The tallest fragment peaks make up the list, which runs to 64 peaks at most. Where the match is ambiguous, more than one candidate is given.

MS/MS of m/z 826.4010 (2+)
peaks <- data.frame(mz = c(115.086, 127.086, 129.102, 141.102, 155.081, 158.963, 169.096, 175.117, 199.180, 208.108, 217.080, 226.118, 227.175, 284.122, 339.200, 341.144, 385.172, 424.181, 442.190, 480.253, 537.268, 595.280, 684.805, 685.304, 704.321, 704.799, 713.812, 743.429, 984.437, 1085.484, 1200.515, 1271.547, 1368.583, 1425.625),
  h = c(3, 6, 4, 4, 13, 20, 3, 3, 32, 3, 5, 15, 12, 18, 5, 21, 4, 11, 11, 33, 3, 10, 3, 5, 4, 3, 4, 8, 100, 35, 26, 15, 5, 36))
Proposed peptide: IIGPADTPYEDGTFR
Confidence: almost certain
Competing matches: none
Modifications: none | Theoretical neutral mass: 1650.7890 Da | Explained intensity: 85% | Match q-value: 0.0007 | Protein's organism: Saccharomyces cerevisiae | Precursor neutral mass: 1650.787 Da
Ions assigned:
  175.117 y1 +R
  480.253 y4 +GTF
  595.280 y5 +D
  984.437 y8 +PYE
  1085.484 y9 +T
  1200.515 y10 +D
  1271.547 y11 +A
  1368.583 y12 +P
  684.805 y12^2
  1425.625 y13 +G
  227.175 b2 +II
  704.799 y13-NH3^2
  199.180 a2
  127.086 int GP-CO
  141.102 int PA-CO
  155.081 int GP
  169.096 int PA
  217.080 int DT
  226.118 int GPA
  284.122 int PAD
  339.200 int IGPA
  341.144 int GPAD
  385.172 int PADT
  685.304 y12^2 13C

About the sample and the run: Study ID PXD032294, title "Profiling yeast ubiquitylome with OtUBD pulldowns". Sample: Saccharomyces cerevisiae. Yeast grown in YPD to mid-log phase and lysed by cryogrinding with NEM. Lysate was native or urea-denatured, then pulled down with OtUBD or control resin and eluted with glycine pH 2.5. Proteins were MMTS-alkylated, trypsin-digested and analysed by LC-MS/MS on a Q Exactive. Sample details: material: whole cell lysate, affinity pulldown eluate; medium: YPD; time: mid-exponential phase. Proteolysis was carried out with trypsin. These spectra were measured on Q Exactive.